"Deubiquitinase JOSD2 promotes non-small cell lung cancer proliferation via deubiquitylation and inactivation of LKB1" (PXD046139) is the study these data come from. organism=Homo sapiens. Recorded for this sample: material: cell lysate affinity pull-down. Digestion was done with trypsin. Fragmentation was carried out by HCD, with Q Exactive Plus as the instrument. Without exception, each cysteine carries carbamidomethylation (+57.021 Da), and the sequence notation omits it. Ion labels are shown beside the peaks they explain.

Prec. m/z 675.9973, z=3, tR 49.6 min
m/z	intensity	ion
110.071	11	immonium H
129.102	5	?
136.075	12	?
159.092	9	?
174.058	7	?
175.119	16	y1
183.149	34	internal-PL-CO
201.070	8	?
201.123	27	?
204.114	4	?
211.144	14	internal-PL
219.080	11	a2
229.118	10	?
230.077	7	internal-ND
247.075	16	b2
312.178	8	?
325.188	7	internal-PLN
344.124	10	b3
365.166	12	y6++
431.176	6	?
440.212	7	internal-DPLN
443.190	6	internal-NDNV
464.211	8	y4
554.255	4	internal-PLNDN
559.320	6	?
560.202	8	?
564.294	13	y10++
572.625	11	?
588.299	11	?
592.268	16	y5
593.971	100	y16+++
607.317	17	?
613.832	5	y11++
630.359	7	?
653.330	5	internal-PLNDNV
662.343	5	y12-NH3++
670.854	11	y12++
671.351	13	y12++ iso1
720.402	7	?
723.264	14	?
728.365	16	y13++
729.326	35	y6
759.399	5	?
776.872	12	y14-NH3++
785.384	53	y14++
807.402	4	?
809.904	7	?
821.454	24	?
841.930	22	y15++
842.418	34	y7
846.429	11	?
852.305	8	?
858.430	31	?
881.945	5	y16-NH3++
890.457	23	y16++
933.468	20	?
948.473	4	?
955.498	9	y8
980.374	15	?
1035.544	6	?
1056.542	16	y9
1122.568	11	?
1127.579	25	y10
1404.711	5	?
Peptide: MDPLNDNVATLLHQSSDR
Certainty: strong
Also possible: none in contention
Modifications: none | Elemental formula: C83H136N26O31S | Monoisotopic mass: 2024.9586 Da | Precursor mass error: +5.7 ppm | Cleavages seen: 14 of 17 | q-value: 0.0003 | Protein: Myosin-10 (MYH10, P35580) | Location: 596-613 | Protein's organism: Homo sapiens | Measured neutral mass: 2024.970 Da | Cleavage: one end was not made by the enzyme | Order not shown by the fragments: M1-D2, S15-D17